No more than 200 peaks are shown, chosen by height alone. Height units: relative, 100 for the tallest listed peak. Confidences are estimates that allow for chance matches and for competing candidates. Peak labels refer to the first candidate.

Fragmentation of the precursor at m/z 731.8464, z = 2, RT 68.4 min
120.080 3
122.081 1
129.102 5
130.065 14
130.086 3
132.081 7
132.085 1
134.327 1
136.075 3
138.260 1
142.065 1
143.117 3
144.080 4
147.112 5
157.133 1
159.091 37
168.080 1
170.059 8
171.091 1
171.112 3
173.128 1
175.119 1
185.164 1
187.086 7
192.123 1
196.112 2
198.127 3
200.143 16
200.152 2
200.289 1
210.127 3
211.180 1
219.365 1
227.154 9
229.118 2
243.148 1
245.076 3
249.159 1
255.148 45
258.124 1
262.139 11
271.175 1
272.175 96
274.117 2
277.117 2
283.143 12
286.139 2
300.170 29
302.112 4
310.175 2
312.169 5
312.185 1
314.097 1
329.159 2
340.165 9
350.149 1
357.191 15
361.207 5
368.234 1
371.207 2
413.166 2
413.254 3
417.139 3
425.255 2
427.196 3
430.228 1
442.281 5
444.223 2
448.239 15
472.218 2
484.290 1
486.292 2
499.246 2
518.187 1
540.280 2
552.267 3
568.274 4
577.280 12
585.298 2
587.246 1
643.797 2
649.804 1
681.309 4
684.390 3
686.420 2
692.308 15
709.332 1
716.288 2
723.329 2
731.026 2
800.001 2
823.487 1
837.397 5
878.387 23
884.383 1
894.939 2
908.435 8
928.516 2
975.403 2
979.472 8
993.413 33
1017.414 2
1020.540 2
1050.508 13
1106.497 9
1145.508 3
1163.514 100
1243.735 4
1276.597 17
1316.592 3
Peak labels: 129.102: y1-H2O, 130.086: y1-NH3, 143.117: internal-LG-CO, 147.112: y1, 159.091: imm(W), 171.112: internal-LG, 229.118: internal-LD, 245.076: internal-DE, 262.139: y2, 272.175: a2, 274.117: internal-DW-CO, 286.139: internal-GLD, 300.170: b2, 302.112: internal-DW, 357.191: b3, 361.207: y3, 417.139: internal-DWD, 430.228: y4-H2O, 448.239: y4, 472.218: internal-GLDW, 518.187: internal-WDES, 577.280: y5, 585.298: b5, 692.308: y6, 723.329: p-NH3++, 878.387: y7, 975.403: y8-H2O, 993.413: y8, 1106.497: y9, 1145.508: y10-H2O, 1163.514: y10, 1276.597: y11
Match: WLGLDWDESVDK 99%
Modified residues: none
Molecular formula: C67H95N15O22
Monoisotopic mass: 1461.6776 Da
Precursor error: +0.4 ppm
Taxon: Staphylococcus aureus
Neutral mass: 1461.678 Da
Residues whose order the peaks leave open: none

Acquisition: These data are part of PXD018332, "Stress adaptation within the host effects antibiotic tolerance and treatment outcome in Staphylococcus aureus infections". The sample was taken from Staphylococcus aureus. The study asks how host-mediated stress (acidic pH, neutrophils, murine abscesses) and antibiotic treatment promote antibiotic-tolerant persisters in Staphylococcus aureus. Proteomics of insoluble protein fractions was used to link protein aggregation with dormancy and regrowth. Conditions of this sample: extract: insoluble protein fraction, trypsin digest. Digested with trypsin. Instrument: Q Exactive.